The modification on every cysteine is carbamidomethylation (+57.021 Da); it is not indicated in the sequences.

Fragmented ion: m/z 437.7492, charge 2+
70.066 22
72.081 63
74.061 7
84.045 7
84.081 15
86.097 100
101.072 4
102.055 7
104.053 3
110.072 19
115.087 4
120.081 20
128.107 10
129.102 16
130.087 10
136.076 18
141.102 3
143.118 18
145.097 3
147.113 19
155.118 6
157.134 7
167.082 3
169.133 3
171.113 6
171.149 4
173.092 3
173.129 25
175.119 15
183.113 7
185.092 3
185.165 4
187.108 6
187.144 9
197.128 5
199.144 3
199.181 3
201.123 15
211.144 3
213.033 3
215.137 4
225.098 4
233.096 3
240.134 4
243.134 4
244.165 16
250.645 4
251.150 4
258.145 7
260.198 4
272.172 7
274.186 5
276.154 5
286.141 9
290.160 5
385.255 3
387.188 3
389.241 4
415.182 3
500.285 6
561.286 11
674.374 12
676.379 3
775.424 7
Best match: VTIGN(+0.98)LEK - 98%
Elemental formula: C38H67N9O14 | Calculated monoisotopic mass: 873.4807 Da | Precursor mass error: +3.5 ppm | Explained intensity: 62% | Precursor neutral mass: 873.484 Da
Fragment ions:
70.066 22 n/a
72.081 63 imm V
74.061 7 imm T
84.045 7 imm E-H2O
84.081 15 imm K-NH3
86.097 100 imm L/I
101.072 4 n/a
102.055 7 imm E
104.053 3 n/a
110.072 19 n/a
115.087 4 n/a
120.081 20 n/a
128.107 10 n/a
129.102 16 y1-H2O
130.087 10 y1-NH3
136.076 18 n/a
141.102 3 n/a
143.118 18 internal IG-CO
145.097 3 n/a
147.113 19 y1
155.118 6 n/a
157.134 7 n/a
167.082 3 n/a
169.133 3 n/a
171.113 6 internal IG
171.149 4 n/a
173.092 3 n/a
173.129 25 a2
175.119 15 n/a
183.113 7 b2-H2O
185.092 3 n/a
185.165 4 n/a
187.108 6 n/a
187.144 9 internal TI-CO
197.128 5 internal TI-H2O
199.144 3 n/a
199.181 3 n/a
201.123 15 b2
211.144 3 n/a
213.033 3 n/a
215.137 4 internal TI
225.098 4 n/a
233.096 3 n/a
240.134 4 n/a
243.134 4 internal LE
244.165 16 n/a
250.645 4 n/a
251.150 4 n/a
258.145 7 y2-H2O
260.198 4 n/a
272.172 7 n/a
274.186 5 n/a
276.154 5 y2
286.141 9 internal IGN(+0.98)
290.160 5 n/a
385.255 3 n/a
387.188 3 internal TIGN(+0.98)
389.241 4 y3
415.182 3 internal GN(+0.98)LE
500.285 6 n/a
561.286 11 y5
674.374 12 y6
676.379 3 n/a
775.424 7 y7

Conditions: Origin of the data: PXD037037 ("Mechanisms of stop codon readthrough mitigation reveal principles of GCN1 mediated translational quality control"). The study covers Caenorhabditis elegans and Homo sapiens. Digest: trypsin. The fragmentation method was HCD, and the measurements were made on Q Exactive HF.